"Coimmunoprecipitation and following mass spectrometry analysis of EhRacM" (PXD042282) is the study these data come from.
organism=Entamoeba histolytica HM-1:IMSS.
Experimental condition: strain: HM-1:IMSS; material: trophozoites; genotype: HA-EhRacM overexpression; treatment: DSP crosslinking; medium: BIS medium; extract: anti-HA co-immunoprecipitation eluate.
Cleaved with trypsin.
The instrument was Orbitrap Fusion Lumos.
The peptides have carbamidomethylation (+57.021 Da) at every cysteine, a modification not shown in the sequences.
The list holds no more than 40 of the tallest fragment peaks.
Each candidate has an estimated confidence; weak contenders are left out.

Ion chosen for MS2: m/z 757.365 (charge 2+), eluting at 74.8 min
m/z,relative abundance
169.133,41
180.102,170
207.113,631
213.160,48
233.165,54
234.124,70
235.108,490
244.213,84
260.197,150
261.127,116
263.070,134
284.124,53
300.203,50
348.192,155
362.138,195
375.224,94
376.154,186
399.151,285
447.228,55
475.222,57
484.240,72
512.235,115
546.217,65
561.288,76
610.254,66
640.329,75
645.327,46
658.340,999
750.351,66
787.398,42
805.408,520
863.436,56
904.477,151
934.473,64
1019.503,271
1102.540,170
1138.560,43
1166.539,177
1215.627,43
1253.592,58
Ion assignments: y2+ +IK at 260.197, y3+ +D at 375.224, y5+ +GE at 561.288, y6+ +P at 658.340, y7+ +F at 805.408, y8+ +V at 904.477, y9+ +D at 1019.503, y10+ +M[Oxidation] at 1166.539, b2+ +SF at 235.108, b3+ +I at 348.192, b5+ +M[Oxidation]D at 610.254, y6-H2O+ at 640.329, y7-H2O+ at 787.398, y10-CH4SO+ at 1102.540, y11-CH4SO+ at 1215.627, b6-CH4SO+ at 645.327, a2+ at 207.113, int IM[Oxidation] at 261.127, int M[Oxidation]D at 263.070, int PGE at 284.124, int M[Oxidation]DV at 362.138, int IM[Oxidation]D at 376.154, int PGED at 399.151, int IM[Oxidation]DV at 475.222, int PGEDI at 512.235
Potential peptides: {"SFIM[Oxidation]DVFPGEDIK": "secure, 99%"}
Chemical formula: C69H104N14O22S | Theoretical neutral mass: 1512.7170 Da | Explained intensity: 84% | Backbone bonds with an ion: 9 of 12 | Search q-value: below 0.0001 | Protein's organism: Entamoeba histolytica | Observed mass: 1512.715 Da